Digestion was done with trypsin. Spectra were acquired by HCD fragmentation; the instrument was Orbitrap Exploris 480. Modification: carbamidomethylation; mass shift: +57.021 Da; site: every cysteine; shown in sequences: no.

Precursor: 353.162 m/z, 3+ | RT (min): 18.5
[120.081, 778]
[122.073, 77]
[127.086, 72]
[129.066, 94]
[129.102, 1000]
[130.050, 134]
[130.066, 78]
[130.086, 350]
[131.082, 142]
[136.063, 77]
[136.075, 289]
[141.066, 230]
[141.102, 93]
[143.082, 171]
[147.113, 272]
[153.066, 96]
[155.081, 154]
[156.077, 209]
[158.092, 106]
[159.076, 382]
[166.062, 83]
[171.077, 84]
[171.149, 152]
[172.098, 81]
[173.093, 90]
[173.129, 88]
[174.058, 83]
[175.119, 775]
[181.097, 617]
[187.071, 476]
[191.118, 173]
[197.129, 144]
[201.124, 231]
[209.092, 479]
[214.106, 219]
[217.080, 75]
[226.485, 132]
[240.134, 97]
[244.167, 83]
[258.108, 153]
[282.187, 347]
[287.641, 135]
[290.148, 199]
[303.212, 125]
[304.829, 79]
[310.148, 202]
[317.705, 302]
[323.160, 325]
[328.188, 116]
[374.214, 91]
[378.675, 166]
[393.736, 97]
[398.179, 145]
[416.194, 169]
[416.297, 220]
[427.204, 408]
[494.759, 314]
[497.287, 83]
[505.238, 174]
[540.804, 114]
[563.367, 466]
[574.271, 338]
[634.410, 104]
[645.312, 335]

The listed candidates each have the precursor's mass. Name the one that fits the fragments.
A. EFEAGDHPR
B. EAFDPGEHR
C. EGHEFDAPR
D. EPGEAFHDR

It's D: EPGEAFHDR. Tally of matched b and y ions: 1 for A, 1 for B, 2 for C and 9 for D.

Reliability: near certain, 99%
Matched peaks: Imm-F 120.08, y1-NH3+ 158.09, y1+ 175.12, b2-H2O+ 209.09, y3++ 214.11, internal GEA 258.11, y4++ 287.64, y2+ 290.15, y8+++ 310.15, y5++ 323.16, y6-H2O++ 378.68, y7++ 416.19, y3+ 427.20, y4+ 574.27, y5+ 645.31